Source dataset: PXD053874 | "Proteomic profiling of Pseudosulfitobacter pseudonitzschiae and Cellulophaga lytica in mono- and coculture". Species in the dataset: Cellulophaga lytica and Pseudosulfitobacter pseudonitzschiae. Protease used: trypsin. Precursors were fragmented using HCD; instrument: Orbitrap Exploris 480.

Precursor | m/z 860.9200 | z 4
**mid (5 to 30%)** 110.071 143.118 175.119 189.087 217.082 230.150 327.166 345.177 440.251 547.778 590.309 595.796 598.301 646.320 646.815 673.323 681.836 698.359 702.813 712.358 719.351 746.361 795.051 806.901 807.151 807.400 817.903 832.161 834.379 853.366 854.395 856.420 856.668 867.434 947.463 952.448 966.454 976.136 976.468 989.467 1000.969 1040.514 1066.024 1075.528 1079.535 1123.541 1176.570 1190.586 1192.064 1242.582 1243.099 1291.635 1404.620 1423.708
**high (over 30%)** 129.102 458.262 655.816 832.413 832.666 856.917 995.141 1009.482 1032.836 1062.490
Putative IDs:
1) DTKLGAEELTHDIPNVSEEATKDLDENGMIR - 0.99
Modified residues: none
Calculated mass: 3439.6413 Da
Explained intensity: 80%
Bond coverage: 23 of 30
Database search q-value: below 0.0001
Protein: DNA-directed RNA polymerase subunit beta (rpoB, F0RA30)
Taxon: Cellulophaga lytica
Neutral mass: 3439.651 Da
Order not shown by the fragments: E7-L9, P14-N15, S17-E18, N27-I30
Fragment matches: 110.071 -> Imm-H | 175.119 -> y1 | 189.087 -> a2 | 217.082 -> b2 | 230.150 -> int TK | 327.166 -> b3-H2O | 345.177 -> b3 | 440.251 -> b4-H2O | 458.262 -> b4 | 590.309 -> y5 | 595.796 -> y10++ | 598.301 -> b11++ | 646.320 -> y11++ | 646.815 -> b12-H2O++ | 655.816 -> b12++ | 673.323 -> y18+++ | 681.836 -> y12++ | 712.358 -> b13++ | 719.351 -> y6 | 746.361 -> y13++ | 795.051 -> y21+++ | 806.901 -> y29++++ | 807.151 -> y29++++ M+1 | 807.400 -> y29++++ M+2 | 817.903 -> b15++ | 832.161 -> y30++++ | 832.413 -> y30++++ M+1 | 832.666 -> y30++++ M+2 | 834.379 -> y7 | 854.395 -> y15++ | 856.420 -> parent-H2O++++ | 856.668 -> parent-NH3++++ | 856.917 -> parent-NH3++++ M+1 | 867.434 -> b16++ | 947.463 -> y8 | 952.448 -> y25+++ | 976.136 -> y26+++ | 976.468 -> y26+++ M+1 | 995.141 -> y27+++ | 1000.969 -> y18-NH3++ | 1009.482 -> y18++ | 1032.836 -> y28+++ | 1062.490 -> y9 | 1066.024 -> y19++ | 1123.541 -> y20++ | 1190.586 -> y10 | 1192.064 -> y21++ | 1242.582 -> y22++ | 1291.635 -> y11 | 1423.708 -> b13